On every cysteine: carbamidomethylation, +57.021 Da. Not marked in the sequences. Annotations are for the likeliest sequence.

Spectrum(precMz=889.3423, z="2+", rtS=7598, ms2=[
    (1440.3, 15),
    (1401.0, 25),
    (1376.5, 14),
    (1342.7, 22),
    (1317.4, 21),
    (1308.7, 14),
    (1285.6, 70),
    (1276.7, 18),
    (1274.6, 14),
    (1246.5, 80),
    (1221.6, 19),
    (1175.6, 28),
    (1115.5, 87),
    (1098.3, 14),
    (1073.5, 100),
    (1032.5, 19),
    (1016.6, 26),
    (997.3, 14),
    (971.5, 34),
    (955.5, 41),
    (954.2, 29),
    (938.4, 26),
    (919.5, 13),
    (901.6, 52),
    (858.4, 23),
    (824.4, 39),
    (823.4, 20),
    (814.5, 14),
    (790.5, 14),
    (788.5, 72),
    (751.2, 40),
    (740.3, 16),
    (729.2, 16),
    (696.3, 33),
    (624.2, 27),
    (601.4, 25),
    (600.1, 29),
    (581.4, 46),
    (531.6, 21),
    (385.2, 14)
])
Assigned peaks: [(581.4, "y4"), (696.3, "y5 +D"), (824.4, "y6 +Q"), (955.5, "y7 +M"), (1115.5, "y8 +C"), (1246.5, "y9 +M"), (624.2, "y9^2+"), (1317.4, "y10 +A"), (823.4, "b7"), (954.2, "b8 +M"), (1440.3, "b12"), (938.4, "y7-17")]
Candidate peptides:
- DEDTAMCMQDGWYR 99%
PTMs: only the fixed ones
Formula: C72H104N20O27S3
Calculated mass: 1776.6542 Da
Intensity explained: 37%
Backbone bonds with an ion: 8 of 13
Precursor neutral mass: 1776.670 Da
Residues the ladder does not order: D1-T4, G11-W12, Y13-R14

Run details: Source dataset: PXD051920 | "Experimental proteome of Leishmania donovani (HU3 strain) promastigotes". Organism of origin: Leishmania donovani. Sample details: strain: HU3; material: promastigote cells; time: mid-logarithmic growth phase; medium: RPMI with 10% fetal bovine serum and hemin. Protein cleavage by trypsin. Data acquired on LTQ Orbitrap Velos. Fragment tolerance: 0.5 m/z.